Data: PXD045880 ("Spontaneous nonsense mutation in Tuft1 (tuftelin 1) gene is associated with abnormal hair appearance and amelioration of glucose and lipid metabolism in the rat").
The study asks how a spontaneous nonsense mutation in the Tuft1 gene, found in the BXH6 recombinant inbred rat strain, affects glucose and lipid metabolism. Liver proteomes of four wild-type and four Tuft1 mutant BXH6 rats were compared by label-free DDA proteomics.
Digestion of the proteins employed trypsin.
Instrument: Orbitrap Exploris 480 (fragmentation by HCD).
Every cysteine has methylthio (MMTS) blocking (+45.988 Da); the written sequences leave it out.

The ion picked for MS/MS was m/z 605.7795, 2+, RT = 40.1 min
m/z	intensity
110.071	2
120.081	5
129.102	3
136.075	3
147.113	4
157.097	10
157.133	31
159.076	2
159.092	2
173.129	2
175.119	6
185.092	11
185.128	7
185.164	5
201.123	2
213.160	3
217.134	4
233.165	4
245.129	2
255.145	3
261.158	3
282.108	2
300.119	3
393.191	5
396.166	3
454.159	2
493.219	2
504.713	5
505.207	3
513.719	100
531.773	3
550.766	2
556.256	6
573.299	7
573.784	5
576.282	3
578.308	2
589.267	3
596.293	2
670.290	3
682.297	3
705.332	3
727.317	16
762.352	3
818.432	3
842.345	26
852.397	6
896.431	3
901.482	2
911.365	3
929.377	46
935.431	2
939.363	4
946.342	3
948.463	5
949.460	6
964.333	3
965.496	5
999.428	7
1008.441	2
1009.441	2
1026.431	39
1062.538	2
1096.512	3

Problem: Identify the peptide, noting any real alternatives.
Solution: AIPSDGNYSMR
P(correct): 0.99

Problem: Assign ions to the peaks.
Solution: 136.075 -> Y immonium; 157.097 -> PS-CO internal; 157.133 -> a2; 175.119 -> y1; 185.092 -> PS internal; 185.128 -> b2; 282.108 -> PSD-H2O internal; 300.119 -> PSD internal; 393.191 -> y3; 504.713 -> y9-H2O 2+; 505.207 -> y9-NH3 2+; 513.719 -> y9 2+; 556.256 -> y4; 727.317 -> y6; 842.345 -> y7; 911.365 -> y8-H2O; 929.377 -> y8; 1026.431 -> y9

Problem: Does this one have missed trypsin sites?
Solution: No missed sites.